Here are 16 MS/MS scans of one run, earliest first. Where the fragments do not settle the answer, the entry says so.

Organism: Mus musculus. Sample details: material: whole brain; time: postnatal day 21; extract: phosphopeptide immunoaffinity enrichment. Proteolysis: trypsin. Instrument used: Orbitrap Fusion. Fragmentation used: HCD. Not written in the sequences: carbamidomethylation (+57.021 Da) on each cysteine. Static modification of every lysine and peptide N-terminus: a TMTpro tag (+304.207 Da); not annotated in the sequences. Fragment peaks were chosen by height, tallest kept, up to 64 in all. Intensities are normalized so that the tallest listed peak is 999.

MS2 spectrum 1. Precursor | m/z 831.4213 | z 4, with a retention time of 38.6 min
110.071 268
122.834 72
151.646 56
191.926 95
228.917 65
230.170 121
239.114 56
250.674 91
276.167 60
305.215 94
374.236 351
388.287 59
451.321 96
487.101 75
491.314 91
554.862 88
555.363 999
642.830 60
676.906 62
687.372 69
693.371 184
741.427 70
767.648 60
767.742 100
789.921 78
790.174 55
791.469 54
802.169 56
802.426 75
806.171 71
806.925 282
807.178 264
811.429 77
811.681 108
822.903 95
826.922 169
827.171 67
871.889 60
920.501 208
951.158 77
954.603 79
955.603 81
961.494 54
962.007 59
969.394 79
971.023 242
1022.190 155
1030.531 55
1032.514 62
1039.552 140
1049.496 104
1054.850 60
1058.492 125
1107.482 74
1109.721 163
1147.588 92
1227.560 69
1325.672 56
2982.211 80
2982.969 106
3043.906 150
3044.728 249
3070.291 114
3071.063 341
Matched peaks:
ion	m/z
y4++	555.363
precursor-H3PO4++++	806.925
Imm-H	110.071
precursor-H3PO4++++ 13C	807.178
y12++	971.023
y11++	920.501
y13+++	693.371
precursor-H2O++++	826.922
y4	1109.721
y13++	1039.552
b18-H3PO4++	1058.492
y1	451.321
intact tag	305.215
b9-H3PO4	1147.588
y21+++	951.158
b18++	1107.482
y7++	741.427
b9-H2O	1227.560
precursor-NH3++++	827.171
y6++	676.906
b10-H3PO4++	642.830
b14++	871.889
internal HT	239.114
b7-H3PO4	961.494
Interpretation: S(+79.97)PTSTNSSVHTGSDVEQDPEKK, probable

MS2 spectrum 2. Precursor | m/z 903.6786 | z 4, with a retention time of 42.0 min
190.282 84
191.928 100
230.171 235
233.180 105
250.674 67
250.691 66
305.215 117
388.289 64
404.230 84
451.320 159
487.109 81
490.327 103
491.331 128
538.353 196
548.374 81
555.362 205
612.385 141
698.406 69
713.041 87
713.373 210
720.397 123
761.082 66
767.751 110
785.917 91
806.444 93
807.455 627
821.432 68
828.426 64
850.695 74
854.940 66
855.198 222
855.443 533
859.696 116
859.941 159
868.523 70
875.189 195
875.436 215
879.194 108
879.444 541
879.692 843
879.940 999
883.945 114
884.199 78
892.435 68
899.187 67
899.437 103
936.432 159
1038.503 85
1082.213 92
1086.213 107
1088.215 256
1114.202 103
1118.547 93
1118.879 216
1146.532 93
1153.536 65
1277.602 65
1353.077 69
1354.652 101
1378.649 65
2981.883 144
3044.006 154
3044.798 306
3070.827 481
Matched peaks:
ion	m/z
y5	807.455
y2	538.353
y1	451.320
b7++	720.397
intact tag	305.215
precursor-H3PO4++++	879.194
b3++	490.327
precursor-NH3++++	899.437
y5++	404.230
precursor-H2O++++	899.187
Interpretation: KIESEEDTNQERS(+79.97)PDNEDPGDSK, possible; else KIESEEDT(+79.97)NQERSPDNEDPGDSK, unlikely
Positional isomers that this scan does not fully resolve.

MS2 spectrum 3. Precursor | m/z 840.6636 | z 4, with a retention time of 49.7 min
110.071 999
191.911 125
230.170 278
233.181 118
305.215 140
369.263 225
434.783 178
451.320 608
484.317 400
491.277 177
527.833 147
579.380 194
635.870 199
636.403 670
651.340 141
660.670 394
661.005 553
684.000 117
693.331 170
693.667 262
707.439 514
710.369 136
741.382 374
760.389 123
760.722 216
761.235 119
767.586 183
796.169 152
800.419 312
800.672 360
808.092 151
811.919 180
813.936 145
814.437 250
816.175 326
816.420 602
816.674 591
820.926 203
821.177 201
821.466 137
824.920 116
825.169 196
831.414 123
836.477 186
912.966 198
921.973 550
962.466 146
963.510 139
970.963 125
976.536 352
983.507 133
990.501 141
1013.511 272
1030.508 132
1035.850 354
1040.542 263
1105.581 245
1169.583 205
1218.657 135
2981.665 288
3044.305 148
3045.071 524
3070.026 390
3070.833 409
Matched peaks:
ion	m/z
Imm-H	110.071
y3	636.403
y1	451.320
precursor-H3PO4++++ 13C	816.420
precursor-H3PO4++++ 13C2	816.674
b12-H3PO4++	921.973
y4	707.439
b3++	484.317
y7-CH4SO	976.536
precursor-H3PO4++++	816.175
y7	1040.542
b13+++ 13C	693.667
b10-H3PO4++ 13C	814.437
y8-CH4SO	1105.581
b1++	369.263
y8	1169.583
b6++	635.870
y2	579.380
y5	836.477
b2++	434.783
b13+++	693.331
b4++	527.833
b10-H3PO4++	813.936
b13-H3PO4++	990.501
intact tag	305.215
y10++	710.369
b12++	970.963
Interpretation: KMVSSEGS(+79.97)TESEHLEGM(+15.99)EAGQK, possible; else KMVSSEGST(+79.97)ESEHLEGM(+15.99)EAGQK, unlikely
Positional isomers that this scan does not fully resolve.

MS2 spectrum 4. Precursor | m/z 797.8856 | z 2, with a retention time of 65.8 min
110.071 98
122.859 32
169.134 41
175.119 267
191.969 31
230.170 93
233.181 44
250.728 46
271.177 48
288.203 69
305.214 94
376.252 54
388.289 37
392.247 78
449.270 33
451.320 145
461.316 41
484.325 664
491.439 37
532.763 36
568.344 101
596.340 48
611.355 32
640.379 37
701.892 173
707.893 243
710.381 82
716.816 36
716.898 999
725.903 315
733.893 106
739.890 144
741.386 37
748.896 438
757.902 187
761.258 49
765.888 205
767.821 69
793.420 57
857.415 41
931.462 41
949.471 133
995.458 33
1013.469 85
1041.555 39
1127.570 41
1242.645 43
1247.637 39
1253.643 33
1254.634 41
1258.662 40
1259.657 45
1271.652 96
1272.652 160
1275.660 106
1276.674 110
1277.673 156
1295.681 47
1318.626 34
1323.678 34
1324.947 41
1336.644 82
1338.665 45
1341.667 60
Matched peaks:
ion	m/z
y4	484.325
precursor-H3PO4++	748.896
y1	175.119
precursor-CH4SO++	765.888
a3	568.344
intact tag	305.214
b8-H3PO4	1013.469
b5	710.381
b1	392.247
y2	288.203
b6-CH4SO	793.420
b3	596.340
y2-NH3	271.177
b6	857.415
y6-H3PO4	640.379
b2	449.270
Interpretation: SGFGGM(+15.99)SS(+79.97)PVIR, probable; else SGFGGM(+15.99)S(+79.97)SPVIR, unlikely
Positional isomers that this scan does not fully resolve.

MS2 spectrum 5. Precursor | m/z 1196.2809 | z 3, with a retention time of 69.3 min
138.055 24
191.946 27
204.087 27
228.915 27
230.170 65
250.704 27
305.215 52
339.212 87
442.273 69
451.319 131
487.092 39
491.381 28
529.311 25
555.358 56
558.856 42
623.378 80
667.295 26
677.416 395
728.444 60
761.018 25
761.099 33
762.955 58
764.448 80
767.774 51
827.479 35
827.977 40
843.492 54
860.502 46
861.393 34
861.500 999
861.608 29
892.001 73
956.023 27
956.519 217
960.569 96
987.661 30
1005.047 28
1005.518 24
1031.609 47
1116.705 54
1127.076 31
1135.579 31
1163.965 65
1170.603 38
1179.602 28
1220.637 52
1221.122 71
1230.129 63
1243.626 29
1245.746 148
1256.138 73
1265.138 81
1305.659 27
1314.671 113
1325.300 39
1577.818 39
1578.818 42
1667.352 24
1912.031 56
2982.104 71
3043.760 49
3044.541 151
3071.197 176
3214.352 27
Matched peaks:
ion	m/z
y5	861.500
y3	677.416
b11-H3PO4++	956.519
b5	1245.746
y1	451.319
b18-H3PO4++	1314.671
y6	960.569
y3++	339.212
b17-H3PO4++	1265.138
y4	764.448
b5++	623.378
b10-H3PO4++	892.001
b1	442.273
b7++	728.444
b8-H3PO4++	762.955
b2	555.358
b11-H3PO4	1912.031
y5-H2O	843.492
b4	1116.705
intact tag	305.215
y7	1031.609
b4++	558.856
y12 13C	1578.818
b9-H3PO4++ 13C	827.977
y12	1577.818
b9-H3PO4++	827.479
b14-H3PO4++	1135.579
b3	987.661
b12-H3PO4++	1005.047
b11++	1005.518
Interpretation: HIKEEPLS(+79.97)EEEPCTSTAVPSPEK, confident

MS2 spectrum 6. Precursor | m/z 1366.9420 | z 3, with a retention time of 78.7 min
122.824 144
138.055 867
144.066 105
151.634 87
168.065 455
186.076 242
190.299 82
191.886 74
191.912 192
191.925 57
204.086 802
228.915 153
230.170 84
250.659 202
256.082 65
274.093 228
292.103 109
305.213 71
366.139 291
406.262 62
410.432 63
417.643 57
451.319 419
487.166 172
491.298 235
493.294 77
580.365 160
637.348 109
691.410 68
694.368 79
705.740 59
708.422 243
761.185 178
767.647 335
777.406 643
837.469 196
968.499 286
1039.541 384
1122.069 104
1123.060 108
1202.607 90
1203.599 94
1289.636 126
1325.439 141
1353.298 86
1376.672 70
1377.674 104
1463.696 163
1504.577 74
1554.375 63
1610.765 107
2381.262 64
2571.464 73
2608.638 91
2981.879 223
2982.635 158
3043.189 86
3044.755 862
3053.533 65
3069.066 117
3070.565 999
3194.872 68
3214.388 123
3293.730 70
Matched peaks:
ion	m/z
b6-H3PO4	777.406
y1	451.319
y6	1039.541
y5	968.499
y3	708.422
y4	837.469
y10	1463.696
y2	580.365
y8	1289.636
b4	637.348
y11	1610.765
y9 13C	1377.674
y7	1202.607
b5	694.368
b2	493.294
intact tag	305.213
y9	1376.672
b1	406.262
Interpretation: TSGSGT(+79.97)PSGSSADSSTSSSSSSSGAFSSSYAMEQEK, likely

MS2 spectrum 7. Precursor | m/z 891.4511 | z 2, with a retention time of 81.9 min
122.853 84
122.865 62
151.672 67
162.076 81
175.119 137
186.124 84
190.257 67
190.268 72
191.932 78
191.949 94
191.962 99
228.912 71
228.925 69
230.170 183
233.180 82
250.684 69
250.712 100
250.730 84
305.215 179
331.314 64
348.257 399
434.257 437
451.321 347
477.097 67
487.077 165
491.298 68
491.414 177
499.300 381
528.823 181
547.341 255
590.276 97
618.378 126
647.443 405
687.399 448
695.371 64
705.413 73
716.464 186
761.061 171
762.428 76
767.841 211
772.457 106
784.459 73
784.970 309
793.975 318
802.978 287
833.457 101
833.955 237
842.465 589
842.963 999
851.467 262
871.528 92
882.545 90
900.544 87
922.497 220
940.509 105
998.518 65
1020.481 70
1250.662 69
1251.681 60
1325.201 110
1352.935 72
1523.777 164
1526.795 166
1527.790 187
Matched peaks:
ion	m/z
precursor-H3PO4++ 13C	842.963
precursor-H3PO4++	842.465
b1	434.257
y5	499.300
b6	851.467
b7	922.497
intact tag	305.215
y1	175.119
b6-H2O	833.457
y8-H3PO4	762.428
y14-H3PO4	1250.662
b4	695.371
Interpretation: EFGGVGAPPS(+79.97)PGVAR, probable

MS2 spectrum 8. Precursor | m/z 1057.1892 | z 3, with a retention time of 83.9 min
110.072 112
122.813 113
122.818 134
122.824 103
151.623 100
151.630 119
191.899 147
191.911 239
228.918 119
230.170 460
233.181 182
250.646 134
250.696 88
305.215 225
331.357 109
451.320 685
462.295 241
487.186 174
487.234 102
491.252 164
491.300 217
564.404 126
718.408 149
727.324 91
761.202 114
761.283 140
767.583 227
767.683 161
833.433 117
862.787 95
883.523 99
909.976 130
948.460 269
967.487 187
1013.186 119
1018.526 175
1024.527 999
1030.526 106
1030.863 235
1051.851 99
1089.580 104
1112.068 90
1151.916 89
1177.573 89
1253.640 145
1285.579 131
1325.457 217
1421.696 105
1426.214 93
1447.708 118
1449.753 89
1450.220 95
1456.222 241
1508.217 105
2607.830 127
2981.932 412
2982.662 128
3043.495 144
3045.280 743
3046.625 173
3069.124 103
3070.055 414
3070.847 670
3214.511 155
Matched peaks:
ion	m/z
precursor-H3PO4+++	1024.527
y1	451.320
b6	948.460
intact tag	305.215
b12++	967.487
b4	718.408
y9-H3PO4	1253.640
b9	1285.579
b11++	909.976
y2	564.404
b5	833.433
y5	883.523
Interpretation: GNLEDDSYSTKDS(+79.97)GETSMLK, probable; else GNLEDDSYSTKDSGETS(+79.97)MLK, unlikely
Positional isomers that this scan does not fully resolve.

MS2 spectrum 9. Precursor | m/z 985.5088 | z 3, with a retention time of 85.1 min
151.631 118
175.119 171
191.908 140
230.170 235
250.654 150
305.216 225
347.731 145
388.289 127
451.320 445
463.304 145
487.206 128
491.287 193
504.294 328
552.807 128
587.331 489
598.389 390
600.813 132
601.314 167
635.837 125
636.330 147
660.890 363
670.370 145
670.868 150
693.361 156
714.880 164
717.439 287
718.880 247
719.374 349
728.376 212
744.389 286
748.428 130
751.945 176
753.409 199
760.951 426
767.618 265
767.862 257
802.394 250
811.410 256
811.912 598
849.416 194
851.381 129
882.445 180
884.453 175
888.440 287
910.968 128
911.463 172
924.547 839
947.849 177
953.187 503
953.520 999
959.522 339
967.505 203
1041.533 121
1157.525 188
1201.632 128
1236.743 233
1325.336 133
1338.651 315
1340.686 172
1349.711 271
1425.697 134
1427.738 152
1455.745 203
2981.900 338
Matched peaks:
ion	m/z
y5	924.547
y1	451.320
y2	598.389
b11-H2O++	719.374
b13-H3PO4++	811.410
intact tag	305.216
b11++	728.376
b11	1455.745
b8++ 13C	601.314
y9-NH3++	693.361
a11	1427.738
b8++	600.813
b4	748.428
Interpretation: EASRPPEEPSAPS(+79.97)PTLPTQFK, probable

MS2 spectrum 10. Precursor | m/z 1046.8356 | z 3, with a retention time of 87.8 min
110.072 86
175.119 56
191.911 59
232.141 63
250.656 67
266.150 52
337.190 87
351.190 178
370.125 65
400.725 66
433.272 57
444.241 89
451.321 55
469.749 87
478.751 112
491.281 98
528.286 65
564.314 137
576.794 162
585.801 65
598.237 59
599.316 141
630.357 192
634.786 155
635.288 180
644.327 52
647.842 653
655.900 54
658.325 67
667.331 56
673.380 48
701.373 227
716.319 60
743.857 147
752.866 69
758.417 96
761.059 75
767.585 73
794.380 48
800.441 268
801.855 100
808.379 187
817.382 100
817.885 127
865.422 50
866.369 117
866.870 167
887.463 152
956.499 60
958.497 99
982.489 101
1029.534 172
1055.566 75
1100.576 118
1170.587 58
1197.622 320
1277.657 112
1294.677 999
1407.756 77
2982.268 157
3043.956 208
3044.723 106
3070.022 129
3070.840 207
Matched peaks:
ion	m/z
y13	1294.677
y13++	647.842
y12	1197.622
b4	800.441
b3	701.373
y6	630.357
b8++ 13C	635.288
b3++	351.190
y10	1029.534
b12++ 13C	866.870
b8++	634.786
y12++	599.316
b2	564.314
b12-H3PO4++ 13C	817.885
y11	1100.576
b12++	866.369
b6-H3PO4++	478.751
y13-NH3	1277.657
b11++	801.855
b12-H3PO4++	817.382
y9	958.497
y7	758.417
b5++	444.241
internal PPAA	337.190
Imm-H	110.072
y14	1407.756
b7-H3PO4	1055.566
b11-H3PO4++	752.866
b4++	400.725
b8-H3PO4++	585.801
b7-H3PO4++	528.286
y2	232.141
b9++	716.319
b6-H3PO4	956.499
b8-H3PO4	1170.587
b1	433.272
b9-H3PO4++	667.331
y1	175.119
internal PPA	266.150
a3	673.380
Interpretation: QMHVSS(+79.97)VDYGNELPPAAAEQPTSIGR, possible; else QMHVS(+79.97)SVDYGNELPPAAAEQPTSIGR, possible
Positional isomers that this scan does not fully resolve.

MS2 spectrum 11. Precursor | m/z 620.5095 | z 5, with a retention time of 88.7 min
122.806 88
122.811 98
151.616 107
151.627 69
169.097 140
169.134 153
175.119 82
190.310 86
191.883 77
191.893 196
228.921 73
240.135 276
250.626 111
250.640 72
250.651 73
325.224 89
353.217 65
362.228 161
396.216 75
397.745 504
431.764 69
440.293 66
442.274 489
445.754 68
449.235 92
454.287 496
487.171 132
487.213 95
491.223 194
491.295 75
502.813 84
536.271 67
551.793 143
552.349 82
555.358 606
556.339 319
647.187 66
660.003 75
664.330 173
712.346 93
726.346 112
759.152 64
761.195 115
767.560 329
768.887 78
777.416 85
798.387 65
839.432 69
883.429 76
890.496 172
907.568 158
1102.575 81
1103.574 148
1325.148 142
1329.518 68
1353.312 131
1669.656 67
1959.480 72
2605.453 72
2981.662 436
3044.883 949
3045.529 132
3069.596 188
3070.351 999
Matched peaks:
ion	m/z
b2	555.358
b5++	397.745
b6++	454.287
b1	442.274
internal PAA	240.135
y5	664.330
y7	890.496
b4++	362.228
b6	907.568
y9++	551.793
y3	449.235
y6	777.416
b7++	502.813
y1	175.119
b8++	552.349
y9	1102.575
y7++	445.754
y4	536.271
b4-H2O++	353.217
Interpretation: HIPAALPVS(+79.97)GTLS(+79.97)SSNPDLLQSHHR, unlikely; else HIPAALPVS(+79.97)GTLSS(+79.97)SNPDLLQSHHR, unlikely; else HIPAALPVSGTLS(+79.97)S(+79.97)SNPDLLQSHHR, unlikely; else HIPAALPVS(+79.97)GTLSSS(+79.97)NPDLLQSHHR, unlikely
Positional isomers that this scan does not fully resolve.

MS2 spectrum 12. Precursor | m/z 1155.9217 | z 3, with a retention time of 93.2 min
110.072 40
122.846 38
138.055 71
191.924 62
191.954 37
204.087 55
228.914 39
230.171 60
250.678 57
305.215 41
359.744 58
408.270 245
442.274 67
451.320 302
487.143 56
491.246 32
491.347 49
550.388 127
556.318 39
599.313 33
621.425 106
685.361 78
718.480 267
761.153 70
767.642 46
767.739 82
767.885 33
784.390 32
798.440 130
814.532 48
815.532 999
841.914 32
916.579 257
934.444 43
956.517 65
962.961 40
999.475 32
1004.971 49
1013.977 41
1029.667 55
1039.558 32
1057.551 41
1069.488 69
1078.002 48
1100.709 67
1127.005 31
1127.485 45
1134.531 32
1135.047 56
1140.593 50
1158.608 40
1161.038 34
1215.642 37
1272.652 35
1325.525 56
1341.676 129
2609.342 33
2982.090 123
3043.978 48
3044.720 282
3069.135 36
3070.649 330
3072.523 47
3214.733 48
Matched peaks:
ion	m/z
y5	815.532
y1	451.320
y4	718.480
y6	916.579
y5++	408.270
b4	798.440
b11-H3PO4	1341.676
y2	550.388
y3	621.425
b3	685.361
y8	1100.709
b1	442.274
b6	956.517
y4++	359.744
y7	1029.667
b8-H2O	1140.593
b19-H3PO4++	1078.002
b16-H3PO4++	934.444
intact tag	305.215
b17-H3PO4++	962.961
Imm-H	110.072
b8	1158.608
b2	556.318
b9	1215.642
b10	1272.652
b9-H2O++	599.313
b20-H3PO4++	1134.531
b7-H2O	1039.558
b13-H3PO4++	784.390
Interpretation: HNELGTTTGGS(+79.97)PENGEGTELAITPPAVK, confident

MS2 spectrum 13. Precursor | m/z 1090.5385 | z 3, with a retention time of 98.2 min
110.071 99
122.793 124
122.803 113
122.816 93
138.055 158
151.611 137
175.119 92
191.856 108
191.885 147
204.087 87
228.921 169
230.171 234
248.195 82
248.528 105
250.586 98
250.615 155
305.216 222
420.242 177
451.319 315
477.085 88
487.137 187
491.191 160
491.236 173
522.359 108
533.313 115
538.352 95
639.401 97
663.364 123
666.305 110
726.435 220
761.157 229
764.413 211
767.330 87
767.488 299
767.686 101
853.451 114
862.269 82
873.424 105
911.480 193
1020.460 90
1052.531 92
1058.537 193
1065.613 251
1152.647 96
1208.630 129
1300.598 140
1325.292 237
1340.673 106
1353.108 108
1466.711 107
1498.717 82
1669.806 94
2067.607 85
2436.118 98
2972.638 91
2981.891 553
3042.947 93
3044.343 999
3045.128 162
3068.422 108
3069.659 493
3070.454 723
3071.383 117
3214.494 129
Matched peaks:
ion	m/z
y1	451.319
y7	1065.613
intact tag	305.216
y4	726.435
b5	764.413
b6	911.480
b1	420.242
b4	663.364
y7++	533.313
y13++	853.451
b12-H3PO4	1466.711
b10	1340.673
y3	639.401
y8	1152.647
y2	538.352
Interpretation: DTAATFQSVDGS(+79.97)PQAEQSPLESTSK, probable

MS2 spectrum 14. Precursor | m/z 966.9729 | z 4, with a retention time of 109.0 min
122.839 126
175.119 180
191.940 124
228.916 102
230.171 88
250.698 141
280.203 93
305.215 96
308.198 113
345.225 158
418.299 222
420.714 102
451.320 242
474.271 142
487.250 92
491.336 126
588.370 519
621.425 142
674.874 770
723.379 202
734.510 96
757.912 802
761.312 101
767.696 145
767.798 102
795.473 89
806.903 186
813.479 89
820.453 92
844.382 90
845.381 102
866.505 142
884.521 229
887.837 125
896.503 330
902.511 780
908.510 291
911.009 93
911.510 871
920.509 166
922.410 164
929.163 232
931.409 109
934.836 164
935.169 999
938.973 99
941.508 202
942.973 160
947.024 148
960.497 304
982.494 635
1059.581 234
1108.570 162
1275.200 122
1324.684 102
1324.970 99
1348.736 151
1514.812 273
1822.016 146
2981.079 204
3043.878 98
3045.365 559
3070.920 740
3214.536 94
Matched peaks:
ion	m/z
y1	451.320
b14-H2O++	922.410
y3	621.425
b14++	931.409
y4	734.510
intact tag	305.215
b12++	844.382
Interpretation: REDGFDFSNEADSSIPGS(+79.97)PIQHGSTDLGIK, unlikely; else REDGFDFSNEADSSIPGSPIQHGS(+79.97)TDLGIK, unlikely; else REDGFDFSNEADSS(+79.97)IPGSPIQHGSTDLGIK, unlikely; else REDGFDFSNEADS(+79.97)SIPGSPIQHGSTDLGIK, unlikely
Positional isomers that this scan does not fully resolve.

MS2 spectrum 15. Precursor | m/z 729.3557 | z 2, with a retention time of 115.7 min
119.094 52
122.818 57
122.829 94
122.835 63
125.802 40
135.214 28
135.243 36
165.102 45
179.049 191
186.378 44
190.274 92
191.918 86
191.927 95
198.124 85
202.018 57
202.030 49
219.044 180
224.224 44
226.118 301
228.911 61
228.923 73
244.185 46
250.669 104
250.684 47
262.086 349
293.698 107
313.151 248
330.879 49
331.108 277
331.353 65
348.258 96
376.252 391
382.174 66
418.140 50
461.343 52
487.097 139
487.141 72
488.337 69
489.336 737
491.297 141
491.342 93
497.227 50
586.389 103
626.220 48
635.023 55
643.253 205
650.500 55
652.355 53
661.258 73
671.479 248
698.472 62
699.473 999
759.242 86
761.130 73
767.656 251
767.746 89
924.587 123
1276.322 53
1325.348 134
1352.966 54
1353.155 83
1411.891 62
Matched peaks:
ion	m/z
b4	699.473
b2	489.336
b1	376.252
y2-H3PO4	262.086
internal PQ	226.118
a4	671.479
internal PQS	313.151
y1	179.049
b6	924.587
b3	586.389
a1	348.258
y6	759.242
internal PQ-CO	198.124
y6-H3PO4	661.258
a2	461.343
Interpretation: ALPLPQSST(+79.97)C, possible; else ALPLPQSS(+79.97)TC, unlikely; else ALPLPQS(+79.97)STC, unlikely
Positional isomers that this scan does not fully resolve.

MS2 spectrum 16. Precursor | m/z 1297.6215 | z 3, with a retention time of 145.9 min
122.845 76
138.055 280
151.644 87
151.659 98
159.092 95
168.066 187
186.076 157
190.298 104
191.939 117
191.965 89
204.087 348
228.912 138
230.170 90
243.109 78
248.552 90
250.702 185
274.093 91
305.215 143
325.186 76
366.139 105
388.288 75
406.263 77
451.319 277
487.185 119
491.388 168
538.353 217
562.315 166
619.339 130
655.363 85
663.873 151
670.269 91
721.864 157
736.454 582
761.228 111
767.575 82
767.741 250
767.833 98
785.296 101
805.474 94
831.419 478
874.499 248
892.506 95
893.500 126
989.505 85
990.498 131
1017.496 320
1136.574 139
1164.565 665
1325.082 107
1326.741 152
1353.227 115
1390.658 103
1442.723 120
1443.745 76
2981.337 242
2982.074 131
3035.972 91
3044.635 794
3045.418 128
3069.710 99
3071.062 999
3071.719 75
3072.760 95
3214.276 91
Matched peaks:
ion	m/z
b8	1164.565
y4	736.454
b6	831.419
b7	1017.496
y1	451.319
y2	538.353
b3	562.315
y10++	721.864
intact tag	305.215
a8	1136.574
b4	619.339
y10	1442.723
b10	1390.658
Imm-W	159.092
y6-H3PO4	892.506
y5-H3PO4	805.474
internal PEGQEE	670.269
a7	989.505
internal PLN	325.186
Interpretation: GEAGPDWFPEGQEEDGGLCLPLNQSS(+79.97)PTSK, probable